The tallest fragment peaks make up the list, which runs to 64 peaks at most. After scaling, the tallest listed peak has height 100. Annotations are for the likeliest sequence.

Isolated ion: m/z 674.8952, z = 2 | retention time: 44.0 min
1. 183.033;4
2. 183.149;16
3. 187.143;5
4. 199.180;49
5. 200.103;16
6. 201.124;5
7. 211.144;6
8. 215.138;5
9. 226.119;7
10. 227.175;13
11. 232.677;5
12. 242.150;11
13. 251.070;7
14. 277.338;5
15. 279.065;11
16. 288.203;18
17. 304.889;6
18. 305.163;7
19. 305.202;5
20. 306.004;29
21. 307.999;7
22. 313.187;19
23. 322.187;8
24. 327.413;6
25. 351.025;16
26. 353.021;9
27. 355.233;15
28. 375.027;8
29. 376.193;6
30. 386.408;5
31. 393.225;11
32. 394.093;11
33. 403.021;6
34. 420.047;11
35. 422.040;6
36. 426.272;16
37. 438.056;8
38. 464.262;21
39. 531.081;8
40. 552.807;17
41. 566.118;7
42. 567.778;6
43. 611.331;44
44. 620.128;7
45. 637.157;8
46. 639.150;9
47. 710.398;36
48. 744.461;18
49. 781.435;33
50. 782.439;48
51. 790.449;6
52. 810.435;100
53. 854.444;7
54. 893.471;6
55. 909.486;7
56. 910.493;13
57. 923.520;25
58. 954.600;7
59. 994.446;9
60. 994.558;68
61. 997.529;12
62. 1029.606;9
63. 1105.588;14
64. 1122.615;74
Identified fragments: 781.435 y6 | 1122.615 y9 +DLL | 227.175 b2 +LI | 1105.588 y9-NH3 | 552.807 y9-H2O(2+) | 199.180 a2
Assignment: LIDLLRFETTK (60%)
Measured neutral mass: 1347.776 Da

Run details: Sample origin: Chlorobaculum tepidum TLS. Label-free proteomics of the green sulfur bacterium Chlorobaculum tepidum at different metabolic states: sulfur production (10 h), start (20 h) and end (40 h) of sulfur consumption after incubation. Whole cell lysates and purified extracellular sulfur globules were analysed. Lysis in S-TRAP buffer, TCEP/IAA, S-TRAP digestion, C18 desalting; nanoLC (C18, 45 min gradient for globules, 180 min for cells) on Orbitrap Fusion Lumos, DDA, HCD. Digestion enzyme: trypsin. Fragmentation by HCD.